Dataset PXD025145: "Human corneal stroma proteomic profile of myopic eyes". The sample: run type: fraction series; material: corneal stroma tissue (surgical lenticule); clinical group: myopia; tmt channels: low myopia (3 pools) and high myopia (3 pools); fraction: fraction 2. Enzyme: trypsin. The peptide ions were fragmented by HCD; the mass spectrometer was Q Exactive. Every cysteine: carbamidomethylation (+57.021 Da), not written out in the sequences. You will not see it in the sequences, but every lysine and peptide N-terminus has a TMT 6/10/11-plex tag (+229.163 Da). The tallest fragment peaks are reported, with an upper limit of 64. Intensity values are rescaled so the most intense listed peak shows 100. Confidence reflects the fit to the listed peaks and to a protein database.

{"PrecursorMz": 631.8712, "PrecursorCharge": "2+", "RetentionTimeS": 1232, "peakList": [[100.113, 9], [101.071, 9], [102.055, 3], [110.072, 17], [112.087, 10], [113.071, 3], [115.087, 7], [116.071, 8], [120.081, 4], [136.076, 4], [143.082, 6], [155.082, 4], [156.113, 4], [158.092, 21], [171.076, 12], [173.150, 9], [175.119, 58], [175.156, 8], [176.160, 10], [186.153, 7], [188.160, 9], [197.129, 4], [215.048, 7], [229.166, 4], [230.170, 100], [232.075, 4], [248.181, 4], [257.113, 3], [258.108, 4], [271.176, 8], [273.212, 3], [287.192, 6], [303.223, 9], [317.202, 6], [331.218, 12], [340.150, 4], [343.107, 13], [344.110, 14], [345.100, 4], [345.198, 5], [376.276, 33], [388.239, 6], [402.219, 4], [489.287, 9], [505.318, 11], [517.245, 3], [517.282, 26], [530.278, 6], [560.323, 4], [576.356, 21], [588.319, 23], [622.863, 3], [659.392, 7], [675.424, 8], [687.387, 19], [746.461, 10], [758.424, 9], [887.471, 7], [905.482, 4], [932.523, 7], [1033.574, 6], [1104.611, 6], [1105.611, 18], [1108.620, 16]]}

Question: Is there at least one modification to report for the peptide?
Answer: Modifications to report: none.

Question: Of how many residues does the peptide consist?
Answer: 8 residues long.

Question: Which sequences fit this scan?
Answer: {"TGEAVAEK": "99%"}

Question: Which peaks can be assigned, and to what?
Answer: 102.055 -> immonium E; 230.170 -> tag ion; 258.108 -> int(GEA); 303.223 -> a1; 331.218 -> b1; 376.276 -> y1; 388.239 -> b2; 489.287 -> a3; 505.318 -> y2; 517.282 -> b3; 560.323 -> a4; 576.356 -> y3; 588.319 -> b4; 622.863 -> p-H2O 2+; 659.392 -> a5; 675.424 -> y4; 687.387 -> b5; 746.461 -> y5; 758.424 -> b6; 887.471 -> b7; 932.523 -> y7

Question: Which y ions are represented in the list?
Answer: y1, y2, y3, y4, y5 and y7.

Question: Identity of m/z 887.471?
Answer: m/z 887.471 is identified as b7, representing the first 7 residues (TGEAVAE), charge 1+.

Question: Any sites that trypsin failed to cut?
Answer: None present.